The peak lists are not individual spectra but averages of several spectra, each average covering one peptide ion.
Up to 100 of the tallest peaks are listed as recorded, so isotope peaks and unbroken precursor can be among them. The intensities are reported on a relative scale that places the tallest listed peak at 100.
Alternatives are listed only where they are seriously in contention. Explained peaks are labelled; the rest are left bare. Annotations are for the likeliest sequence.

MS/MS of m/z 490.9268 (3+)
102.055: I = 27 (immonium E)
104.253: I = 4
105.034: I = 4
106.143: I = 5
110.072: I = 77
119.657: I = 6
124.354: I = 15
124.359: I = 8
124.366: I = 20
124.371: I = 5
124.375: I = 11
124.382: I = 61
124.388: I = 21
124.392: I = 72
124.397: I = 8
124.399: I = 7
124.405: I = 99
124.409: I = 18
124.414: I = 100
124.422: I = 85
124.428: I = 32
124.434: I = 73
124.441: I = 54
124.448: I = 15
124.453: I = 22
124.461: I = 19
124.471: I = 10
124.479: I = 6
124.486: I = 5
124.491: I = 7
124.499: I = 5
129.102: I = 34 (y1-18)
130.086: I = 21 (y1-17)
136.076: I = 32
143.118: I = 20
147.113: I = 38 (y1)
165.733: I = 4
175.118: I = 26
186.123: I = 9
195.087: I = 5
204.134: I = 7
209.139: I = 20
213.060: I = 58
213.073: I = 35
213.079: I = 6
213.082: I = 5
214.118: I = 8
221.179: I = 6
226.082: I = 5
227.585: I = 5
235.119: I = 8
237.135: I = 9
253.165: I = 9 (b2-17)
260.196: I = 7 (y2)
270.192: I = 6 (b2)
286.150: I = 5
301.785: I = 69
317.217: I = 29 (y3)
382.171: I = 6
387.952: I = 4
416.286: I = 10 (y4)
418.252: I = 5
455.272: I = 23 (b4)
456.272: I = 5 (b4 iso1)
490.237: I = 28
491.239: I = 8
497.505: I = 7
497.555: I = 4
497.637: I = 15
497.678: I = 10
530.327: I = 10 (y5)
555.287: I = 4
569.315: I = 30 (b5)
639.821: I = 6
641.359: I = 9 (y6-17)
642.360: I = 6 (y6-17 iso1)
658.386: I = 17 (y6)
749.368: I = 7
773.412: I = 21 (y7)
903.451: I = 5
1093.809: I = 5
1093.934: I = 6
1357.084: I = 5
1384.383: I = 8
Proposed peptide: LRGQNEDQNVGIK 90%
PTMs: none | Formula: C60H103N21O22 | Share of listed intensity explained: 18% | Bonds covered: 10 of 12 | Taxon: Escherichia coli | Order taken from the database: L1-R2, G3-Q4

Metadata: The sample material stems from Escherichia coli. The spectra were recorded with HCD fragmentation.